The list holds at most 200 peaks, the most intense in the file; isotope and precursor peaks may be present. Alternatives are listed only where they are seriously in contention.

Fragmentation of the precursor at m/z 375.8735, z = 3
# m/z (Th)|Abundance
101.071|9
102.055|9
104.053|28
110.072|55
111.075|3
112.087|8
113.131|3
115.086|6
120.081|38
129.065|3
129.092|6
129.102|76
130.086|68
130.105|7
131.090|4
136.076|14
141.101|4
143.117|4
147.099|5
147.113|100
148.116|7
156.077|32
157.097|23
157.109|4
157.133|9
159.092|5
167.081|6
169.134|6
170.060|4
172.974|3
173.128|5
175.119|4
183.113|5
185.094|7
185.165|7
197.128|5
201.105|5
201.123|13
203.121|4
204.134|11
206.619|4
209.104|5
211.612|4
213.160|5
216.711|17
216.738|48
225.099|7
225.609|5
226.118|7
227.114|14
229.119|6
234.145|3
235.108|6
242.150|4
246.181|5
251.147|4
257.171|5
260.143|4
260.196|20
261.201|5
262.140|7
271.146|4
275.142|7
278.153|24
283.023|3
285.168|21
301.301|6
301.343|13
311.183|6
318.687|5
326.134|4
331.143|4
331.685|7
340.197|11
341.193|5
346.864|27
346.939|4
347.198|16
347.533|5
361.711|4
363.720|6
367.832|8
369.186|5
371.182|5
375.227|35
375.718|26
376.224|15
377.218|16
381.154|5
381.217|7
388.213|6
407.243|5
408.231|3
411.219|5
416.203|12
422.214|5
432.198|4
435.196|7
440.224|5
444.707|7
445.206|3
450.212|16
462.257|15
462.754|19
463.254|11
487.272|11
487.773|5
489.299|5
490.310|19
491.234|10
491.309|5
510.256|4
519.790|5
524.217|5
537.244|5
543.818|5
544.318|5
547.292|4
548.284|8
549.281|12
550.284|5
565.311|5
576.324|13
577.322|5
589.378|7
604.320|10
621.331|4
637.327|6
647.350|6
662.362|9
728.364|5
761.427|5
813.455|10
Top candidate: SPQSHVLVMK
Confidence in the match: 0.99
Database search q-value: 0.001
Organism: Mus musculus
Measured neutral mass: 1124.599 Da
Ions assigned: 147.113: y1; 129.102: y1-H2O; 130.086: y1-NH3; 110.072: Imm-H; 104.053: Imm-M; 346.864: y9 3+; 278.153: y2; 157.097: a2; 490.310: y4; 462.754: y8-NH3 2+; 347.198: y9 3+ isotope; 450.212: int PQSH; 462.257: y8-H2O 2+; 549.281: int PQSHV; 463.254: y8-NH3 2+ isotope; 813.455: y7; 101.071: Imm-Q; 662.362: int PQSHVL; 148.116: y1 isotope; 130.105: y1-H2O isotope; 185.094: b2; 589.378: y5; 363.720: y6 2+; 167.081: b2-H2O; 491.309: y4 isotope; 519.790: y9 2+; 347.533: y9 3+ 2nd isotope; 550.284: int PQSHV isotope; 537.244: b5; 407.243: y7 2+; 260.143: y2-H2O; 131.090: y1-NH3 isotope; 111.075: Imm-H isotope

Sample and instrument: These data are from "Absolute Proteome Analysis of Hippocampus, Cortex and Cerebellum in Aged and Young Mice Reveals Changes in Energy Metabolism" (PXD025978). Species sampled: Mus musculus. Sample conditions: strain: C57BL/10J; extract: SDS lysate, MED FASP LysC and trypsin digest. The digestion used trypsin. The instrument was Q Exactive HF, and the fragmentation method was HCD.